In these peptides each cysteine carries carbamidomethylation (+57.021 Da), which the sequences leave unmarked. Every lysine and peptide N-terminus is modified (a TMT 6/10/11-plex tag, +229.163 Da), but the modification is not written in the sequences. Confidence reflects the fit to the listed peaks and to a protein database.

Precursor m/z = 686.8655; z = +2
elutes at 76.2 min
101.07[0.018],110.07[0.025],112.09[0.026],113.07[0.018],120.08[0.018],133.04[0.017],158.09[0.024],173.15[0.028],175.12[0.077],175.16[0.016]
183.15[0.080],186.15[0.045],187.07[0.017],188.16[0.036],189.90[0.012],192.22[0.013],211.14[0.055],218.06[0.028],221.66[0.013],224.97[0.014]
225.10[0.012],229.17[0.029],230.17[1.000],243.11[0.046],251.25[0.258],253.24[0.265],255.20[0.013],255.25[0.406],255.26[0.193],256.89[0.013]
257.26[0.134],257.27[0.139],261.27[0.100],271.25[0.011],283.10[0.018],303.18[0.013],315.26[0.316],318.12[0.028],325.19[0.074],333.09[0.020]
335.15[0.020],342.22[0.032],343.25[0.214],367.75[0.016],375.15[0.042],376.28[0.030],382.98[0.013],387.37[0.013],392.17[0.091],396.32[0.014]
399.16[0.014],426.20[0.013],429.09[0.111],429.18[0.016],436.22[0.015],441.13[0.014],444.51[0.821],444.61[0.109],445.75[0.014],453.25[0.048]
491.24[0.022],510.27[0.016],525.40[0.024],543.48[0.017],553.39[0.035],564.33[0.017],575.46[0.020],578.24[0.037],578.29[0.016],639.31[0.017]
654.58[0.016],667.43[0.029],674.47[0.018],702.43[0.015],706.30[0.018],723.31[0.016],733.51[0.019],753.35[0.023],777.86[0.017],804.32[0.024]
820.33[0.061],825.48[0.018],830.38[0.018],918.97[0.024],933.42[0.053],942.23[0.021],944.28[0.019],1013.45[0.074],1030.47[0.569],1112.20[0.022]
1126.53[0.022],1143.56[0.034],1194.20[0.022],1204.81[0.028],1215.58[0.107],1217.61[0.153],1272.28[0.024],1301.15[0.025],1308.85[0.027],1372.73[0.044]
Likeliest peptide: IPLNQGEGCR
Est. probability: 99%
Modified residues: only the fixed ones
Elemental formula: C54[13C]4H98N17[15N]O18S
Calculated monoisotopic mass: 1371.7132 Da
Mass error: +2.4 ppm
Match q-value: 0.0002
Neutral mass: 1371.716 Da
Annotation:
  230.17 whole tag
  1030.47 y_9
  315.26 a_1
  343.25 b_1
  392.17 y_3
  175.12 y_1
  325.19 PLN internal
  1013.45 y_9-17
  820.33 y_7
  933.42 y_8
  453.25 PLNQ internal
  1372.73 p
  375.15 y_3-17
  578.24 y_5
  553.39 b_3
  667.43 b_4
  318.12 y_2-17
  112.09 R-17 immonium
  158.09 y_1-17
  525.40 a_3
  335.15 y_2
  706.30 y_6
  101.07 Q immonium
  639.31 PLNQGE internal
  133.04 C(cam) immonium
  429.18 NQGE internal
  510.27 PLNQG internal

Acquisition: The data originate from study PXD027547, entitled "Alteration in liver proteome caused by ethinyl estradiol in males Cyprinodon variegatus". Species: Cyprinodon variegatus. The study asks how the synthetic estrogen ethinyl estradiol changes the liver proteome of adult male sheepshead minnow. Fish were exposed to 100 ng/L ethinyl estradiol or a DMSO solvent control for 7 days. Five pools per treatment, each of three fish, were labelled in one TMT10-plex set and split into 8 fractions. The sample: run type: fraction series; material: liver; sex: male; TMT mix: 5 ethinyl estradiol 100 ng/L pools and 5 solvent control (DMSO) pools; time: 7 days exposure. The protease here was trypsin. Spectra from LTQ Orbitrap Elite.